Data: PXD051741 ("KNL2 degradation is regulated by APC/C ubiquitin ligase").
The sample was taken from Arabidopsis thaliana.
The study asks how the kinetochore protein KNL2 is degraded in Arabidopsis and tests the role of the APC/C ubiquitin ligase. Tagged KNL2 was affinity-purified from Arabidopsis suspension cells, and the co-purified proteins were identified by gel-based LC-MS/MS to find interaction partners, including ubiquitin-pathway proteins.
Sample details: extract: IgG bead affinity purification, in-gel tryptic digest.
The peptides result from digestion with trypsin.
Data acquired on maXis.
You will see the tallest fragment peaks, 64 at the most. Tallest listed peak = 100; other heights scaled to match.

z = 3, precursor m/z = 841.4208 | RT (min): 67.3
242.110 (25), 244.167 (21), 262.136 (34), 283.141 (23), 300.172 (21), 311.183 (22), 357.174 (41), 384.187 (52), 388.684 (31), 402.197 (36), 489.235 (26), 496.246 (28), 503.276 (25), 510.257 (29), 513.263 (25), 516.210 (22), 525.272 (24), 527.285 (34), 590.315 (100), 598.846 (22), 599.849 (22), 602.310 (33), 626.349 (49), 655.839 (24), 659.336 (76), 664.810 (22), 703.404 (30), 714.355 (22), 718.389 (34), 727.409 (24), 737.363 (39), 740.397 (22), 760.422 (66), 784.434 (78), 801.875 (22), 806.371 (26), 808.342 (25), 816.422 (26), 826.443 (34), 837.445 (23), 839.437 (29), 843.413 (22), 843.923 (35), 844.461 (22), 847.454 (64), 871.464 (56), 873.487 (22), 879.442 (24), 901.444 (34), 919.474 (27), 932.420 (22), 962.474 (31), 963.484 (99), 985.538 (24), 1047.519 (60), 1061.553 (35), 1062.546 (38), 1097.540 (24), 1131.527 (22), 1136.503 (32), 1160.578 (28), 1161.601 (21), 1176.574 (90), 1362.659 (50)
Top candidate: TSAAASLGM[Oxidation]IQLWDVDSGLSQLDK, probability 99%
Modified residues: oxidation on M9 | Monoisotopic mass: 2521.2370 Da | Bonds covered: 16 of 23 | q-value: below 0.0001 | From protein: 26S proteasome non-ATPase regulatory subunit 2 homolog A (RPN1A, Q9SIV2) | Protein positions: 413-436 | Taxon: Arabidopsis thaliana | Precursor neutral mass: 2521.241 Da | Residues the ladder does not order: T1-A5, I10-Q11, Q21-L22, D23-K24
Peak identities: 262.136 = y2 | 503.276 = y4 | 590.315 = y5 | 703.404 = y6 | 760.422 = y7 | 847.454 = y8 | 962.474 = y9 | 1061.553 = y10 | 1176.574 = y11 | 1362.659 = y12 | 402.197 = b5 | 489.235 = b6 | 602.310 = b7 | 659.336 = b8 | 806.371 = b9 | 1047.519 = b11 | 1160.578 = b12 | 242.110 = b3-H2O | 384.187 = b5-H2O | 901.444 = b10-H2O | 300.172 = LW internal | 357.174 = QLD internal | 516.210 = WDVD internal